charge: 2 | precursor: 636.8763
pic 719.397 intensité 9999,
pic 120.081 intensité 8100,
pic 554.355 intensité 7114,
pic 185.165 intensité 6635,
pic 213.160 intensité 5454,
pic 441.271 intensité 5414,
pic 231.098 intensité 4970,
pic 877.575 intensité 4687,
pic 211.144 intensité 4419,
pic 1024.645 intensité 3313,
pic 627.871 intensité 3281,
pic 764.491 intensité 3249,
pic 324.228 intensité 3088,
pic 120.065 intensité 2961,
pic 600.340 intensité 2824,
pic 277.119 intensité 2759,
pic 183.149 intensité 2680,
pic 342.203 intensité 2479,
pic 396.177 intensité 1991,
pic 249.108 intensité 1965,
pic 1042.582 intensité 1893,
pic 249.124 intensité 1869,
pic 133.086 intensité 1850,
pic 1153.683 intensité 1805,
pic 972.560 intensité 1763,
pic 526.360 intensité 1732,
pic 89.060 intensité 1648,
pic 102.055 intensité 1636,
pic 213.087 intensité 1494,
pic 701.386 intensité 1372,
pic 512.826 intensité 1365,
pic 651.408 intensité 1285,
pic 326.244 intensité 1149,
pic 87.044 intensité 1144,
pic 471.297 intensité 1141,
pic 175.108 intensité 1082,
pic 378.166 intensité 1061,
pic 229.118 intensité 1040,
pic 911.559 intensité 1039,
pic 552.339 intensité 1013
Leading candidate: VILDIPLLFET - secure
Modifications: none
Formula: C62H101N11O17
Theoretical neutral mass: 1271.7377 Da
Backbone bonds with an ion: 9 of 10
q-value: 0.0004
Species: Homo sapiens
Neutral mass: 1271.738 Da
Order not shown by the fragments: V1-I2
Explained peaks: 102.055 -> y1-H2O, 120.065 -> y1, 120.081 -> imm(F), 183.149 -> int(IP-CO), 185.165 -> a2, 211.144 -> int(IP), 213.160 -> b2, 229.118 -> int(LD), 231.098 -> y2-H2O, 249.108 -> y2, 249.124 -> int(FE-CO), 277.119 -> int(FE), 324.228 -> int(IPL), 326.244 -> b3, 342.203 -> int(ILD), 378.166 -> y3-H2O, 396.177 -> y3, 441.271 -> b4, 471.297 -> int(PLLF), 526.360 -> a5, 554.355 -> b5, 600.340 -> int(PLLFE), 627.871 -> precursor-H2O^2, 651.408 -> b6, 701.386 -> y6-H2O, 719.397 -> y6, 764.491 -> b7, 877.575 -> b8, 1024.645 -> b9, 1042.582 -> y9-H2O, 1153.683 -> b10

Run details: In terms of species, the sample is from Homo sapiens. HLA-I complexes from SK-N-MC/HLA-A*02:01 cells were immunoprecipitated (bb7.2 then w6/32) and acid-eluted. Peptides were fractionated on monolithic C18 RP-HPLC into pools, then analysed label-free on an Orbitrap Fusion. Experimental condition: run type: fraction series; strain: SK-N-MC expressing HLA-A*02:01; material: cells; health: Ewing sarcoma; treatment: interferon gamma; dose: 100 IU/mL; time: 24 h; extract: HLA class I peptides (bb7.2 immunoprecipitation); fraction: 10. The workflow contained no protease digestion step. Fragment spectra were generated by HCD and measured on Orbitrap Fusion.